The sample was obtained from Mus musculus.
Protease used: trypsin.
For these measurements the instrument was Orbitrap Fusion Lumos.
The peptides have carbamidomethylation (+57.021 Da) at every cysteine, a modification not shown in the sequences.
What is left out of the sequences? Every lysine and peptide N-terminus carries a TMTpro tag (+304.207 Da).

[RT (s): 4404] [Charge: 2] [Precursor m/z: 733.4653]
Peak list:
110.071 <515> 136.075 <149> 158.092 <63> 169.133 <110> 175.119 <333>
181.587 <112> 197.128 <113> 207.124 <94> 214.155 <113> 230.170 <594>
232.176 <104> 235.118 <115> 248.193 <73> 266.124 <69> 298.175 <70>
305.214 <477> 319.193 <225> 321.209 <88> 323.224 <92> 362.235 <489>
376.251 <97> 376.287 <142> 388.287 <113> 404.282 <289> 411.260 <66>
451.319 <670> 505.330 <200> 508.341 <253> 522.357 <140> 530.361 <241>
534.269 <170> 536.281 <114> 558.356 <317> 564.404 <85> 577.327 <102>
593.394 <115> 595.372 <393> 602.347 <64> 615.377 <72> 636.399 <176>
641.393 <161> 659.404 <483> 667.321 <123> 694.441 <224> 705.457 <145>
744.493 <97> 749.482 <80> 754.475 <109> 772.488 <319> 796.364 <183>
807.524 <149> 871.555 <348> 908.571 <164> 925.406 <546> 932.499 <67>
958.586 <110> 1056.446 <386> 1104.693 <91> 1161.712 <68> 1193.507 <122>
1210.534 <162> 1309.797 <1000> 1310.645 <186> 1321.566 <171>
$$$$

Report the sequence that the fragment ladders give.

Converting the precursor at m/z 733.4653 (2+) to neutral mass gives 1464.916 Da.

The y ions, taken from the C-terminus, build up from water plus a proton (19.018):
y1 451.319: +432.301 = K(+304.21)
y2 508.341: +57.022 = G
y3 595.372: +87.031 = S
y4 694.441: +99.069 = V
y5 807.524: +113.083 = L/I
y6 908.571: +101.047 = T
y8 1104.693: +196.122 = a mass that would fit P + V
Whole peptide (MH+) minus the last y ion: 361.23 = G with the terminal +304.21

Start at 1.007 (a proton) and follow the b series from the N-terminus:
b1 362.235: +361.228 = G with the terminal +304.21
b3 558.356: +196.121 = a mass that would fit P + V
b4 659.404: +101.048 = T
b5 772.488: +113.084 = L/I
b6 871.555: +99.067 = V
b7 958.586: +87.031 = S
Between the last b ion and the whole peptide (MH+ - H2O): 489.33 = a mass that would fit G + K(+304.21)

These steps get as far as G<gap 196.121>TLVSGK, leaving the gaps open. Read L as L or I.

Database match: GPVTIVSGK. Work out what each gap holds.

196.121 = PV (calculated 196.121)
Peptide mass: 1464.916 Da (calculated).

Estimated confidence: confident, 99%
Explained peaks: y1 +K (451.319), y2 +G (508.341), y3 +S (595.372), y4 +V (694.441), y5 +I (807.524), y6 +T (908.571), y8 +PV (1104.693), b1 +G (362.235), b3 +PV (558.356), b4 +T (659.404), b5 +I (772.488), b6 +V (871.555), b7 +S (958.586), b4-H2O (641.393), b5-H2O (754.475), a3 (530.361), a5 (744.493), internal PVT (298.175), internal PVTI (411.260), intact tag (305.214)
Probably co-isolated: ACMEEMHQVAIAAK, charge 3, m/z 733.05; its peaks: y2 (522.357), b2 (536.281), y3 (593.394), b3 (667.321), b4 (796.364), b5 (925.406), b6 (1056.446), b7 (1193.507), b8 (1321.566)